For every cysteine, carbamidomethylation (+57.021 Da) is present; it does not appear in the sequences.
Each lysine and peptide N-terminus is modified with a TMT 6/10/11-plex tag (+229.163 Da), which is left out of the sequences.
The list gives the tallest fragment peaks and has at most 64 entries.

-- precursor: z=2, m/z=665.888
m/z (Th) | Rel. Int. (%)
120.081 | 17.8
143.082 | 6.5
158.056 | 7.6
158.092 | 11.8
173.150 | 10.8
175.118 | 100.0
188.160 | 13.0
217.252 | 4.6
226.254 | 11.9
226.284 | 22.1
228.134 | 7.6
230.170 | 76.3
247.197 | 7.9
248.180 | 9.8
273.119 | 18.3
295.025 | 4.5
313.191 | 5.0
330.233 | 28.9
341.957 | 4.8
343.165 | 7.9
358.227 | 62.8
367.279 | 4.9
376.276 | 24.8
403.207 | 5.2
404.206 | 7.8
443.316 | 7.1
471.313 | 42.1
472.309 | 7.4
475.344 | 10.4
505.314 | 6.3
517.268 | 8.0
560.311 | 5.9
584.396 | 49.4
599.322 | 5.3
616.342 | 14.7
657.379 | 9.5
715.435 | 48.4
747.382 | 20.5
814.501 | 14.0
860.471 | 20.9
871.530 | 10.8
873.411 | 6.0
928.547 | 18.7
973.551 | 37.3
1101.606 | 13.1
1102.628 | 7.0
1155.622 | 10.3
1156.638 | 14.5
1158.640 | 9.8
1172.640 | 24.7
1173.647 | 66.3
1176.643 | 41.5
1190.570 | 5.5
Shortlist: {"QLLMVGGLDR": "near certain"}
Modifications: only the fixed ones; Formula: C55[13C]4H104N15[15N]O16S; Share of listed intensity explained: 62%; Bonds covered: 8 of 9; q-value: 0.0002; Organism: Homo sapiens; Order not fixed by the main ion series: L8-D9
Interpreted peaks: 158.09 y1-NH3 | 175.12 y1 | 228.13 internal GGL | 230.17 tag ion | 273.12 y2-NH3 | 330.23 a1 | 358.23 b1 | 443.32 a2 | 471.31 b2 | 517.27 y5 | 584.40 b3 | 599.32 y6-NH3 | 616.34 y6 | 657.38 parent-NH3²⁺ | 715.44 b4 | 747.38 y7 | 814.50 b5 | 860.47 y8 | 871.53 b6 | 928.55 b7 | 973.55 y9 | 1156.64 b9

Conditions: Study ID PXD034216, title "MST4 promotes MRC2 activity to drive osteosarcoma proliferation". Sample source (organism): Homo sapiens. Experimental condition: strain: SaOS-2; material: osteosarcoma cells; tmt mix: MST4 overexpression and empty vector control, three replicates each. The peptides result from digestion with trypsin. The measurements used Orbitrap Fusion as the mass spectrometer and HCD for fragmentation.